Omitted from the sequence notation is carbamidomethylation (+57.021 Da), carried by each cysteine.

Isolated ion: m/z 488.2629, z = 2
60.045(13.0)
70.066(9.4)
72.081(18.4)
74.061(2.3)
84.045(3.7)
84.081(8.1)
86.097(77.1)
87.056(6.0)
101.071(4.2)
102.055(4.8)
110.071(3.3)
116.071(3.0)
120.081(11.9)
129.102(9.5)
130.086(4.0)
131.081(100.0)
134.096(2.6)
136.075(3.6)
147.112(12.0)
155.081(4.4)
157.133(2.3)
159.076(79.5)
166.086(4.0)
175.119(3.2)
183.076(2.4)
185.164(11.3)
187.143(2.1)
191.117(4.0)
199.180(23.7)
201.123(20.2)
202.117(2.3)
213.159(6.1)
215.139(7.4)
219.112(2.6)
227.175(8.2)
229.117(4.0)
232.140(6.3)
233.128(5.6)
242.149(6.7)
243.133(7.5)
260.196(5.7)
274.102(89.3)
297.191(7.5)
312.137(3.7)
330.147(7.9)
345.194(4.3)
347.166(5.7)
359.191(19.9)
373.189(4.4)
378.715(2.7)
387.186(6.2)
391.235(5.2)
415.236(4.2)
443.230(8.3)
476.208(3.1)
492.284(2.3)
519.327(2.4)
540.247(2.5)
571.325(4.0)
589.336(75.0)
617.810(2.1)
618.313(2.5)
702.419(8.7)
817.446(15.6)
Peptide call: SADIPTMIK
Posterior probability: 99%
Other possibilities: none
Modified residues: none | Formula: C42H74N10O14S | Intensity explained: 74% | Bond coverage: 7 of 8 | Species: Cryptococcus neoformans | Measured neutral mass: 974.511 Da
Peak assignments:
131.081  a2
274.102  b3
159.076  b2
86.097  imm(L/I)
589.336  y5
201.123  internal DI-CO
359.191  a4
817.446  y7
60.045  a1
147.112  y1
129.102  y1-H2O
70.066  imm(P)
702.419  y6
443.230  internal IPTM
84.081  imm(K-NH3)
330.147  internal PTM
387.186  b4
260.196  y2
391.235  y3
229.117  internal DI
130.086  y1-NH3
571.325  y5-H2O
312.137  internal PTM-H2O
492.284  y4
74.061  imm(T)

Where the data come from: Source organism: Cryptococcus neoformans VNI. Recorded for this sample: strain: clinical isolate 2807 (VNI); material: cytoplasmic protein extract of yeast cells; medium: minimal medium. Proteins were digested with trypsin. MS instrument: Q Exactive HF.